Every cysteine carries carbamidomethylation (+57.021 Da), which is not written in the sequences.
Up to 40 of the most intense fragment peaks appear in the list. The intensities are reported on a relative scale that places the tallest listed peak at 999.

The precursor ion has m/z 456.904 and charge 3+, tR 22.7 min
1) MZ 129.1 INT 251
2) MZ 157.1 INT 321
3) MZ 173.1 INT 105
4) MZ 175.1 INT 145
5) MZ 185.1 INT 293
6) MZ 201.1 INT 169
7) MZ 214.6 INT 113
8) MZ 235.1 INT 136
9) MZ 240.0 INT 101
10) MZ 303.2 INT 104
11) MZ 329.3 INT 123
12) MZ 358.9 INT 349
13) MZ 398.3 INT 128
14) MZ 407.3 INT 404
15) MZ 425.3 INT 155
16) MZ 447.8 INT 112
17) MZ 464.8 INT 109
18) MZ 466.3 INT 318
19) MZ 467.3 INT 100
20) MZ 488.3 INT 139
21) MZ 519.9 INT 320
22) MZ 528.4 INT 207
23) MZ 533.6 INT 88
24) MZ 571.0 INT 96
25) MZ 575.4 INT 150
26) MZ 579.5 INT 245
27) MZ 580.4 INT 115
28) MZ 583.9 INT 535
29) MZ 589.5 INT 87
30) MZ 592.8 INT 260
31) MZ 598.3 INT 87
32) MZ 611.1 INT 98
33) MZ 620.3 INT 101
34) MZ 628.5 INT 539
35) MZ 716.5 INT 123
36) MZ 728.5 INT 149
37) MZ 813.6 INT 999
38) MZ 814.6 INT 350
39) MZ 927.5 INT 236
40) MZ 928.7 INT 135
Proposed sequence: IAEQNPHLYQR
P(correct): 99%
Also possible: none
PTMs: none
Molecular formula: C60H93N19O18
Monoisotopic mass: 1367.6946 Da
Matched intensity: 69%
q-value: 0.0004
Protein: Integration host factor subunit beta (ihfB, A0A1P8QLS1)
Species: Methylorubrum extorquens
Observed mass: 1367.690 Da
Peak labels: {"y1": 175.1, "y2": 303.2, "y3": 466.3, "y4": 579.5, "y5": 716.5, "y5²⁺": 358.9, "y6": 813.6, "y6²⁺": 407.3, "y7": 927.5, "y8²⁺": 528.4, "y9²⁺": 592.8, "y10²⁺": 628.5, "b2": 185.1, "y9-H2O²⁺": 583.9, "b4-NH3": 425.3, "y1-H2O or a2": 157.1, "y3 isotope": 467.3, "y4 isotope": 580.4, "y6 isotope": 814.6, "y7 isotope": 928.7}

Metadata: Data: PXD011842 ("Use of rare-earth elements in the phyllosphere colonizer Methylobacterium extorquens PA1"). Species sampled: Methylorubrum extorquens PA1. Sample details: strain: PA1; material: bacterial cells; setting: in planta (Arabidopsis thaliana phyllosphere). The protease used was trypsin. Which instrument and fragmentation? Orbitrap Fusion and HCD. MS2 resolution: low (0.5 m/z tolerance).